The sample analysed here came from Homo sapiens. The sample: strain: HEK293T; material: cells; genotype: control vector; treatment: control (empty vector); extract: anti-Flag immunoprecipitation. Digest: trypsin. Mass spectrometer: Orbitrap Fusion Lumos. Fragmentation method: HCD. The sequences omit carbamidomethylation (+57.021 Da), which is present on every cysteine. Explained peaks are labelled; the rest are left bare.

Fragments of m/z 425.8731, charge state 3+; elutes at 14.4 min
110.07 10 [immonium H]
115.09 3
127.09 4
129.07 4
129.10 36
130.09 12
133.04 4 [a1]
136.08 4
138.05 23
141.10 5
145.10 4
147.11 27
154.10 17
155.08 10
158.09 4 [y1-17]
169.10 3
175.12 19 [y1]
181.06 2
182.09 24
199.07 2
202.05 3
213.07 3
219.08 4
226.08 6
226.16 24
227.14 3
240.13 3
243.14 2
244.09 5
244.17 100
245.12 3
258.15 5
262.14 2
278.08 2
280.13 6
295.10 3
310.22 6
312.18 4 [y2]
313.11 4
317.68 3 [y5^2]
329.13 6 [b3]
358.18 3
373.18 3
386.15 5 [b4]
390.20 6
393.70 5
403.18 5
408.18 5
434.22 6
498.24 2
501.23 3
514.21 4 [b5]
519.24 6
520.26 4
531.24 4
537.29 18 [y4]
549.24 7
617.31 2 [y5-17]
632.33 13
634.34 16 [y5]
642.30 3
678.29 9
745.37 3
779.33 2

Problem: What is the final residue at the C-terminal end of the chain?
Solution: The residue is arginine (R).

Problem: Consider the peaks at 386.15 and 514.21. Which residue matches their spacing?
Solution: Gap: 128.06 | Match: glutamine (Q) | Residue mass: 128.06

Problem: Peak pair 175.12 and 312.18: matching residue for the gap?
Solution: The gap equals 137.06 and corresponds to histidine (H), which has a residue mass of 137.06.

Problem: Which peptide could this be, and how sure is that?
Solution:
#1 CPAGQQPPQHR, 0.99

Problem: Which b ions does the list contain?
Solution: b3, b4 and b5.

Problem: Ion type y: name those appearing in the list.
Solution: y1, y2, y4 and y5.

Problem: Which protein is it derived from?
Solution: Neurabin-2 (PPP1R9B, Q96SB3), residues 272 to 282.

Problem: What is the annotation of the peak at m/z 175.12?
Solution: Ion y1 is the peak at m/z 175.12: the last residue (R), charge 1+.